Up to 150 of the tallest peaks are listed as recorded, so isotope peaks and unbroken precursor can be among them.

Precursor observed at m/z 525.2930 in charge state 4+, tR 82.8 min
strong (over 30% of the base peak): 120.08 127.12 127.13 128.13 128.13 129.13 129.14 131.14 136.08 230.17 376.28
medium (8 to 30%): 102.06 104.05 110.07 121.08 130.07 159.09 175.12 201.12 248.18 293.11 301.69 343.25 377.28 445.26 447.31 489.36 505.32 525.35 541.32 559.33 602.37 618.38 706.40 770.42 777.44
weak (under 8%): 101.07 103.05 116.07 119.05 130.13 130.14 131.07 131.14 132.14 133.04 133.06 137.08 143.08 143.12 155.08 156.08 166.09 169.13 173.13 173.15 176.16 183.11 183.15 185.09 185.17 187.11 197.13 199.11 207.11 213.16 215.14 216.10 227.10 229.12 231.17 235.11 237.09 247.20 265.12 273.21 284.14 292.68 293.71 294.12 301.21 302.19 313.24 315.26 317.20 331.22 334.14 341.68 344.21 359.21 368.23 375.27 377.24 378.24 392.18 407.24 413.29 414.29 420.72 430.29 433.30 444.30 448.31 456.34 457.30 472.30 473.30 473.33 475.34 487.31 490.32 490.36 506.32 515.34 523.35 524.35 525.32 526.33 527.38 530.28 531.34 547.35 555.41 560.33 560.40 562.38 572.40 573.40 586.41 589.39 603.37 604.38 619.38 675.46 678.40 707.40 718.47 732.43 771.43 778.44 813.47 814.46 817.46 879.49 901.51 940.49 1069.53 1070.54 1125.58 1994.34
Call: [TMT6plex]-EISFAYEVLTNPEK[TMT6plex], 99%
Share of listed intensity explained: 69%
Bond coverage: 10 of 13
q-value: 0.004
Observed mass: 2097.143 Da
Residues the ladder does not order: E7-L9, T10-N11
Identified fragments: 102.06 imm E, 120.08 imm F, 121.08 imm F iso1, 127.12 reporter ion, 127.13 reporter ion, 128.13 reporter ion, 128.13 reporter ion, 129.13 reporter ion, 129.14 reporter ion, 130.13 reporter ion, 130.14 reporter ion, 131.14 reporter ion, 131.14 reporter ion, 132.14 reporter ion iso1, 136.08 imm Y, 137.08 imm Y iso1, 173.13 int IS-CO, 183.11 int IS-H2O, 185.17 int VL-CO, 197.13 int LT-H2O, 199.11 int PE-CO, 201.12 int IS, 207.11 int SF-CO, 213.16 int VL, 215.14 int LT, 216.10 int TN, 227.10 int PE, 229.12 int EV, 230.17 intact tag, 231.17 intact tag iso1, 235.11 int SF, 265.12 int YE-CO, 292.68 y3-H2O++, 293.11 int YE, 294.12 int YE iso1, 301.69 y3++, 302.19 y3++ iso1, 331.22 a1, 359.21 b1, 376.28 y1, 377.28 y1 iso1, 392.18 int YEV, 444.30 a2, 472.30 b2, 473.30 b2 iso1, 487.31 y2-H2O, 505.32 y2, 506.32 y2 iso1, 531.34 a3, 541.32 b3-H2O, 559.33 b3, 560.33 b3 iso1, 602.37 y3, 603.37 y3 iso1, 604.38 y3 iso2, 678.40 a4, 706.40 b4, 707.40 b4 iso1, 770.42 y11++, 777.44 b5, 778.44 b5 iso1, 817.46 y5, 940.49 b6

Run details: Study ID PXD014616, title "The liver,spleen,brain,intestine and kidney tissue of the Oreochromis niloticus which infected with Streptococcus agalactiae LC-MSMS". The sample material stems from Oreochromis niloticus niloticus. Protease: trypsin. The mass spectrometer used was Q Exactive, with HCD as the fragmentation method.